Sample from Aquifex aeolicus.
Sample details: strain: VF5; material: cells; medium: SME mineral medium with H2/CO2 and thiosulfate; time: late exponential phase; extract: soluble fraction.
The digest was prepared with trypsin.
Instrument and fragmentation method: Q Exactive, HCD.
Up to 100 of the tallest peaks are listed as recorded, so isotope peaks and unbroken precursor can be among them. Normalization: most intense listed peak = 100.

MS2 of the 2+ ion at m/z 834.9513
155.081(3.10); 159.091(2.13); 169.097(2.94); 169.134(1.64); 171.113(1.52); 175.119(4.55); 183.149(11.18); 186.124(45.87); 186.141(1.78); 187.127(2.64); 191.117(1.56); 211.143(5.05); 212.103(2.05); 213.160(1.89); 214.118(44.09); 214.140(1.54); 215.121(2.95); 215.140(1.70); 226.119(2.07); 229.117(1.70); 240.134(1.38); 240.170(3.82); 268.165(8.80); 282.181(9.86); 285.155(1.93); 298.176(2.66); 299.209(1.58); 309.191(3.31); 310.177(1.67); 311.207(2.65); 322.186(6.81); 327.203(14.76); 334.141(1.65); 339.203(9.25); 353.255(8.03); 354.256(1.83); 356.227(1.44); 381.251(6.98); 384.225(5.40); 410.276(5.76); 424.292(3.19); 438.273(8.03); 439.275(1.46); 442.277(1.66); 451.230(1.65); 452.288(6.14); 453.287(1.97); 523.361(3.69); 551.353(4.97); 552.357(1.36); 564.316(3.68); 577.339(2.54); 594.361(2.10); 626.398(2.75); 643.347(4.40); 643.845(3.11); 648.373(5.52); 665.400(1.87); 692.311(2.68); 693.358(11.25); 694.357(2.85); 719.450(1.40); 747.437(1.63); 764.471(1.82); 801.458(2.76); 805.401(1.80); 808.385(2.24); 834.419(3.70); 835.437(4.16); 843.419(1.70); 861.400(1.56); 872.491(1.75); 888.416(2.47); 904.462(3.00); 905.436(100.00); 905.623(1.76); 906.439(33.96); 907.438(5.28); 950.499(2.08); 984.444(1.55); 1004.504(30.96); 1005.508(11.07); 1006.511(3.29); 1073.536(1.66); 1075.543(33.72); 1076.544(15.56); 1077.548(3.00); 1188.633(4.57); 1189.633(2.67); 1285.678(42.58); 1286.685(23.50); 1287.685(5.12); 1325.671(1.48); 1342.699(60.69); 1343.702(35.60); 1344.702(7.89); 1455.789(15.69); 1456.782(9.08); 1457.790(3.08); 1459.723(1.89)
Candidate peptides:
#1 NVLGPIAVPDEIEFR, probability 99%
Modifications: none
Formula: C76H121N19O23
Precursor error: -0.1 ppm
Backbone bonds with an ion: 13 of 14
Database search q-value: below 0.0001
Protein: Acetyl-coenzyme A synthetase c-terminal (acs', O67871)
Order taken from the database: N1-V2
Peaks accounted for: 155.081 -> GP internal, 171.113 -> LG internal, 175.119 -> y1, 183.149 -> PI-CO internal, 186.124 -> a2, 187.127 -> a2 M+1, 211.143 -> PI internal, 213.160 -> VL internal, 214.118 -> b2, 215.121 -> b2 M+1, 268.165 -> LGP internal, 282.181 -> PIA internal, 299.209 -> a3, 309.191 -> b3-H2O, 310.177 -> b3-NH3, 322.186 -> y2, 327.203 -> b3, 339.203 -> GPIA internal, 356.227 -> a4, 381.251 -> LGPI internal, 384.225 -> b4, 451.230 -> y3, 564.316 -> y4, 577.339 -> b6-NH3, 594.361 -> b6, 643.347 -> y11++, 643.845 -> y11++ M+1, 648.373 -> b7-NH3, 665.400 -> b7, 693.358 -> y5, 694.357 -> y5 M+1, 747.437 -> b8-NH3, 764.471 -> b8, 808.385 -> y6, 888.416 -> y7-NH3, 905.436 -> y7, 906.439 -> y7 M+1, 907.438 -> y7 M+2, 1004.504 -> y8, 1005.508 -> y8 M+1, 1006.511 -> y8 M+2, 1075.543 -> y9, 1076.544 -> y9 M+1, 1077.548 -> y9 M+2, 1188.633 -> y10, 1189.633 -> y10 M+1, 1285.678 -> y11, 1286.685 -> y11 M+1, 1287.685 -> y11 M+2, 1325.671 -> y12-NH3, 1342.699 -> y12, 1343.702 -> y12 M+1, 1344.702 -> y12 M+2, 1455.789 -> y13, 1456.782 -> y13 M+1, 1457.790 -> y13 M+2